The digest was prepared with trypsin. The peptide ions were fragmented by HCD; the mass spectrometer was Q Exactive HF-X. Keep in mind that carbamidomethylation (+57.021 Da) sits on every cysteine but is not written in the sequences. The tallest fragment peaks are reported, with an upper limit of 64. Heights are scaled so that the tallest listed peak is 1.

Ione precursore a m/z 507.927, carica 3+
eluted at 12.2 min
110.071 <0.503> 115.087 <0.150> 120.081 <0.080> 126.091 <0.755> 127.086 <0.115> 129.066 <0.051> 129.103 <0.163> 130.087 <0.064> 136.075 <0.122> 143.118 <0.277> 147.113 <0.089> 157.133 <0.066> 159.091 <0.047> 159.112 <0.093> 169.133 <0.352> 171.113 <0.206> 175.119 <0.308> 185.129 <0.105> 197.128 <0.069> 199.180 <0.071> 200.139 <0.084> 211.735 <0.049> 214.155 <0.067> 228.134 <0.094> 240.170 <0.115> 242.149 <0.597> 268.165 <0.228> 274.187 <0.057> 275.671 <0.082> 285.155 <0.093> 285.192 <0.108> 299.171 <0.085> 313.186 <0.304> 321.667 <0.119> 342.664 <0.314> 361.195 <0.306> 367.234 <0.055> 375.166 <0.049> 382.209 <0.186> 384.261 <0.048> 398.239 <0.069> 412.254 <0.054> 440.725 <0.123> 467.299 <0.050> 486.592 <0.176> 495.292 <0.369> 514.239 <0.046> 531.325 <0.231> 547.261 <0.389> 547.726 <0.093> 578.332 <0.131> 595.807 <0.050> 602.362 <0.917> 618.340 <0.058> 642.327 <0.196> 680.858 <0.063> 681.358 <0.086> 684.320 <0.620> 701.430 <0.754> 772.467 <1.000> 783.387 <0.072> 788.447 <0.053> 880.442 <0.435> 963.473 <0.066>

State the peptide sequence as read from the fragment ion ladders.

With a charge of 3+, the precursor at m/z 507.927 amounts to 1520.759 Da as a neutral molecule.

y ladder from the C-terminus, baseline water + proton = 19.018:
y1 175.119: +156.101 = R
y2 361.195: +186.076 = W
y(n) 547.261: +186.066 = a gap that may be W, or A + D, or E + G (this step gives no order)
y(n) 684.320: +137.059 = H
y(n) 783.387: +99.067 = V
y(n) 880.442: +97.055 = P
Difference between MH+ and the last y ion: 641.32 = residues left unassigned

The b ladder begins at 1.007 (a proton) and is read from the N-terminus:
b(n) 268.165: +267.158 = residues left unassigned
b(n) 382.209: +114.044 = N
b(n) 495.292: +113.083 = L/I
b(n) 642.327: +147.035 = M(+15.99)

That gives [267.158 Da]NLM[Oxidation]PVH[186.066 Da]WR; these steps do not settle the rest. L stands for leucine or isoleucine, which have the same mass.

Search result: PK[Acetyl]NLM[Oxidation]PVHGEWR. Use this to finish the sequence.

PK[Acetyl] weighs 267.158, for the gap of 267.158.
GE weighs 186.064, for the gap of 186.066.
Calculated mass 1520.756 Da; observed 1520.759 Da.

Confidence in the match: high
Fragment assignments: 110.07 is immonium H; 126.09 is immonium K(ac)-NH3; 143.12 is immonium K(ac); 159.09 is immonium W; 175.12 is y1; 240.17 is a2; 268.17 is b2; 321.67 is b5++; 342.66 is y5++; 361.20 is y2; 375.17 is internal NLM[Oxidation]; 382.21 is b3; 398.24 is internal K[Acetyl]NL; 440.73 is y7++; 467.30 is a4; 486.59 is precursor-CH4SO+++; 495.29 is b4; 514.24 is y8++; 547.26 is y4; 578.33 is b5-CH4SO; 642.33 is b5; 684.32 is y5; 783.39 is y6; 880.44 is y7; 963.47 is y8-CH4SO